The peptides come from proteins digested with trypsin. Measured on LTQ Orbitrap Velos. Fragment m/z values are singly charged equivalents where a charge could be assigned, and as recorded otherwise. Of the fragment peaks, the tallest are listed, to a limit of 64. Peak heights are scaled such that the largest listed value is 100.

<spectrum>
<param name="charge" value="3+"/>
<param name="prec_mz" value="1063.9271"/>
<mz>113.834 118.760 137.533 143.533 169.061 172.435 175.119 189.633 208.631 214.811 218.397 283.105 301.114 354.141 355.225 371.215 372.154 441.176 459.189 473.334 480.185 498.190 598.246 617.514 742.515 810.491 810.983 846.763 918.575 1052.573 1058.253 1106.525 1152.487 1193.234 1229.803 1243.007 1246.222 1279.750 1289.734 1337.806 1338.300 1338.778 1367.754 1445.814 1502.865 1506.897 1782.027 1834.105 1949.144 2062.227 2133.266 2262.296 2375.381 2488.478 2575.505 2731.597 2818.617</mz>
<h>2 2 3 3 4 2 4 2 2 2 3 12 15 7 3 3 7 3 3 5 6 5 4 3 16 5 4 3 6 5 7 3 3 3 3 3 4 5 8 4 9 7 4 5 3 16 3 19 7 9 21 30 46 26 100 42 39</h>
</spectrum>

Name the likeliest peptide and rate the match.
EGNASGVSLLEALDTILPPTRPTDK[TMT6plex]PLR (99%)

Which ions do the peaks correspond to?
- y1, 175.119
- y4, 742.515
- y11, 1506.897
- y12²⁺, 810.491
- y14, 1834.105
- y15, 1949.144
- y16, 2062.227
- y17, 2133.266
- y18, 2262.296
- y19, 2375.381
- y20, 2488.478
- y21, 2575.505
- y23, 2731.597
- y24, 2818.617
- b3, 301.114
- b4, 372.154
- b5, 459.189
- y21-NH3²⁺, 1279.750
- b2-H2O, 169.061
- b3-H2O, 283.105
- b4-H2O, 354.141
- b5-H2O, 441.176
- b6-H2O, 498.190
- b7-NH3, 598.246
- parent-NH3³⁺, 1058.253

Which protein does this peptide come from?
Elongation factor 1-alpha 2 (Eef1a2, P62631), residues 220 to 247.

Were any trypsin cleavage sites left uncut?
Zero.